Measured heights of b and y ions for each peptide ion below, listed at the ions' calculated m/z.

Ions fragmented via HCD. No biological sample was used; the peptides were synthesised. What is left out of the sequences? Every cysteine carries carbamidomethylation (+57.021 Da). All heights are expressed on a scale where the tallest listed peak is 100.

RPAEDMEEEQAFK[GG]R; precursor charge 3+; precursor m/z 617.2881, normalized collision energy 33
moz = 175.119 rel = 26 label = y1
moz = 254.161 rel = 8 label = b2
moz = 282.666 rel = 2 label = y3++
moz = 285.138 rel = 2 label = b5++
moz = 325.198 rel = 3 label = b3
moz = 350.658 rel = 2 label = b6++
moz = 415.179 rel = 9 label = b7++
moz = 417.257 rel = 22 label = y2
moz = 454.241 rel = 12 label = b4
moz = 479.700 rel = 8 label = b8++
moz = 544.222 rel = 8 label = b9++
moz = 564.325 rel = 69 label = y3
moz = 569.268 rel = 89 label = b5
moz = 635.362 rel = 100 label = y4
moz = 700.308 rel = 73 label = b6
moz = 763.421 rel = 56 label = y5
moz = 829.351 rel = 81 label = b7
moz = 892.464 rel = 36 label = y6
moz = 958.393 rel = 68 label = b8
moz = 1021.506 rel = 15 label = y7
moz = 1087.436 rel = 35 label = b9
moz = 1150.549 rel = 4 label = y8
moz = 1215.495 rel = 4 label = b10

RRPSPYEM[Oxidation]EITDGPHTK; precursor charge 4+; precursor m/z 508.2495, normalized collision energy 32
moz = 147.113 rel = 6 label = y1
moz = 248.160 rel = 5 label = y2
moz = 270.150 rel = 8 label = y5++
moz = 296.156 rel = 1 label = b7+++
moz = 313.210 rel = 1 label = b2
moz = 327.664 rel = 2 label = y6++
moz = 345.168 rel = 13 label = b8+++
moz = 378.188 rel = 5 label = y7++
moz = 379.209 rel = 16 label = b6++
moz = 382.182 rel = 1 label = y10+++
moz = 385.219 rel = 5 label = y3
moz = 388.182 rel = 4 label = b9+++
moz = 434.730 rel = 3 label = y8++
moz = 443.730 rel = 46 label = b7++
moz = 459.559 rel = 9 label = b11+++
moz = 482.272 rel = 5 label = y4
moz = 499.251 rel = 3 label = y9++
moz = 517.248 rel = 46 label = b8++
moz = 539.294 rel = 32 label = y5
moz = 572.769 rel = 1 label = y10++
moz = 573.263 rel = 3 label = y15+++
moz = 581.769 rel = 100 label = b9++
moz = 638.311 rel = 10 label = b10++
moz = 654.321 rel = 24 label = y6
moz = 746.348 rel = 3 label = b12++
moz = 755.368 rel = 58 label = y7
moz = 774.859 rel = 2 label = b13++
moz = 868.452 rel = 5 label = y8

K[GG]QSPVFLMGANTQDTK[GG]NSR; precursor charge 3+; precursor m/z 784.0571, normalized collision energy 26
moz = 175.119 rel = 26 label = y1
moz = 262.151 rel = 14 label = y2
moz = 360.193 rel = 15 label = y5++
moz = 371.204 rel = 57 label = b2
moz = 376.194 rel = 28 label = y3
moz = 401.216 rel = 25 label = b6++
moz = 457.758 rel = 40 label = b7++
moz = 458.236 rel = 54 label = b3
moz = 481.736 rel = 14 label = y7++
moz = 532.260 rel = 45 label = y8++
moz = 551.789 rel = 44 label = b9++
moz = 587.308 rel = 10 label = b10++
moz = 589.281 rel = 33 label = y9++
moz = 618.332 rel = 21 label = y4
moz = 624.800 rel = 28 label = y10++
moz = 653.311 rel = 46 label = y11++
moz = 654.357 rel = 42 label = b5
moz = 694.853 rel = 28 label = b12++
moz = 718.831 rel = 39 label = y12++
moz = 719.379 rel = 58 label = y5
moz = 775.373 rel = 100 label = y13++
moz = 801.425 rel = 94 label = b6
moz = 816.396 rel = 16 label = b14++
moz = 834.406 rel = 91 label = y6
moz = 848.907 rel = 17 label = y14++
moz = 914.509 rel = 98 label = b7
moz = 946.968 rel = 47 label = y16++
moz = 962.465 rel = 86 label = y7
moz = 990.484 rel = 94 label = y17++
moz = 1045.550 rel = 48 label = b8
moz = 1063.513 rel = 67 label = y8
moz = 1102.571 rel = 19 label = b9
moz = 1173.609 rel = 28 label = b10
moz = 1177.556 rel = 65 label = y9
moz = 1248.593 rel = 17 label = y10
moz = 1287.651 rel = 17 label = b11
moz = 1305.614 rel = 91 label = y11
moz = 1436.655 rel = 26 label = y12

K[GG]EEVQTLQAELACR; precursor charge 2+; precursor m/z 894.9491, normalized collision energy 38
moz = 175.119 rel = 34 label = y1
moz = 335.150 rel = 12 label = y2
moz = 372.188 rel = 25 label = b2
moz = 406.187 rel = 21 label = y3
moz = 501.230 rel = 38 label = b3
moz = 519.271 rel = 49 label = y4
moz = 600.299 rel = 14 label = b4
moz = 648.313 rel = 24 label = y5
moz = 719.350 rel = 46 label = y6
moz = 829.405 rel = 12 label = b6
moz = 847.409 rel = 54 label = y7
moz = 960.493 rel = 59 label = y8
moz = 1061.541 rel = 100 label = y9
moz = 1189.599 rel = 89 label = y10
moz = 1288.668 rel = 55 label = y11
moz = 1417.710 rel = 51 label = y12
moz = 1546.753 rel = 22 label = y13

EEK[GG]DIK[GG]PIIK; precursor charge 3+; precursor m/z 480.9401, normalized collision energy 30
moz = 147.113 rel = 18 label = y1
moz = 235.670 rel = 8 label = y4++
moz = 259.092 rel = 2 label = b2
moz = 260.197 rel = 27 label = y2
moz = 356.739 rel = 6 label = y5++
moz = 373.281 rel = 5 label = y3
moz = 413.281 rel = 7 label = y6++
moz = 470.334 rel = 100 label = y4
moz = 501.230 rel = 3 label = b3
moz = 591.864 rel = 5 label = y8++
moz = 616.257 rel = 2 label = b4
moz = 656.385 rel = 2 label = y9++
moz = 712.472 rel = 14 label = y5
moz = 729.341 rel = 5 label = b5
moz = 825.556 rel = 2 label = y6
moz = 940.583 rel = 3 label = y7

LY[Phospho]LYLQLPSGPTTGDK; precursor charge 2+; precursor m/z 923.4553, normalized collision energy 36
moz = 147.113 rel = 3 label = y1
moz = 319.161 rel = 5 label = y3
moz = 357.121 rel = 100 label = b2
moz = 420.209 rel = 10 label = y4
moz = 470.205 rel = 70 label = b3
moz = 618.309 rel = 17 label = y6
moz = 633.268 rel = 19 label = b4
moz = 675.331 rel = 25 label = y7
moz = 746.352 rel = 4 label = b5
moz = 762.363 rel = 13 label = y8
moz = 859.416 rel = 100 label = y9
moz = 874.411 rel = 2 label = b6
moz = 972.500 rel = 26 label = y10
moz = 1100.558 rel = 5 label = y11
moz = 1213.642 rel = 9 label = y12
moz = 1376.706 rel = 4 label = y13
moz = 1489.790 rel = 2 label = y14

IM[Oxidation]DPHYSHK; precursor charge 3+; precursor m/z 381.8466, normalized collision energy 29
moz = 147.113 rel = 27 label = y1
moz = 261.127 rel = 20 label = b2
moz = 284.172 rel = 22 label = y2
moz = 336.167 rel = 55 label = y5++
moz = 371.204 rel = 24 label = y3
moz = 376.154 rel = 53 label = b3
moz = 384.693 rel = 100 label = y6++
moz = 515.724 rel = 16 label = y8++
moz = 534.267 rel = 63 label = y4
moz = 671.326 rel = 37 label = y5
moz = 768.379 rel = 27 label = y6

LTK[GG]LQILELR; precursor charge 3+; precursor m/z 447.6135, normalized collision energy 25
moz = 175.119 rel = 6 label = y1
moz = 215.139 rel = 9 label = b2
moz = 265.668 rel = 12 label = y4++
moz = 285.684 rel = 4 label = b4++
moz = 288.203 rel = 14 label = y2
moz = 322.211 rel = 3 label = y5++
moz = 349.713 rel = 14 label = b5++
moz = 406.255 rel = 2 label = b6++
moz = 417.246 rel = 70 label = y3
moz = 457.277 rel = 6 label = b3
moz = 530.330 rel = 100 label = y4
moz = 563.851 rel = 9 label = y8++
moz = 570.361 rel = 9 label = b4
moz = 614.375 rel = 11 label = y9++
moz = 643.414 rel = 44 label = y5
moz = 698.420 rel = 42 label = b5
moz = 771.472 rel = 7 label = y6
moz = 811.504 rel = 18 label = b6
moz = 884.556 rel = 4 label = y7